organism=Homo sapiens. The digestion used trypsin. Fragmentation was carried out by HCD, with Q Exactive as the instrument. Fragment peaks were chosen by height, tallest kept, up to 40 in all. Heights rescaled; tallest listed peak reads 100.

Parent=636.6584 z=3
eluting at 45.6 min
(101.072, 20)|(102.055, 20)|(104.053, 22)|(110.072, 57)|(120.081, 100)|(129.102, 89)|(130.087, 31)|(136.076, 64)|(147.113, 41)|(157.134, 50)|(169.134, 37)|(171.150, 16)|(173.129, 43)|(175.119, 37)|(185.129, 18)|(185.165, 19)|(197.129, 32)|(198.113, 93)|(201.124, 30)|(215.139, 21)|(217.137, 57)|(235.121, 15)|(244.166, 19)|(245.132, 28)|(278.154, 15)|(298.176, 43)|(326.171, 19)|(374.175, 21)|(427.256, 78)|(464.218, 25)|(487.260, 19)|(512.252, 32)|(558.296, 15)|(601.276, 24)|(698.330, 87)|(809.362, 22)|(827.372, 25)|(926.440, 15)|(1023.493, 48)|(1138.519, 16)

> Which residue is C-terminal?
It is lysine (K).

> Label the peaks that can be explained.
y1 = 147.113, y2 = 278.154, y4 = 464.218, y5 = 601.276, y6 = 698.330, y7 = 827.372, y8 = 926.440, y9 = 1023.493, y9(2+) = 512.252, y10 = 1138.519, b2 = 185.129, b3 = 427.256, b4 = 558.296, y1-H2O = 129.102, y1-NH3 = 130.087, y7-H2O = 809.362, a2 = 157.134, int(PV-CO) = 169.134, int(PV) = 197.129, int(MI-CO) = 217.137, int(PH) = 235.121, int(MI) = 245.132, int(PVE) = 326.171, int(K[Glutaryl]M) = 374.175, int(LK[Glutaryl]M) = 487.260, immonium E = 102.055, immonium M = 104.053, immonium H = 110.072

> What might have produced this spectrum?
- ALK[Glutaryl]MIVDPVEPHGEMK - 90%

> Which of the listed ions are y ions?
y1, y2, y4, y5, y6, y7, y8, y9 and y10.

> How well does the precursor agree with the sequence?
Calculation gives m/z 636.6584, hence an error of +0.1 ppm.

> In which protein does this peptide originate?
Transcription intermediary factor 1-beta (TRIM28, Q13263), residues 375 to 390.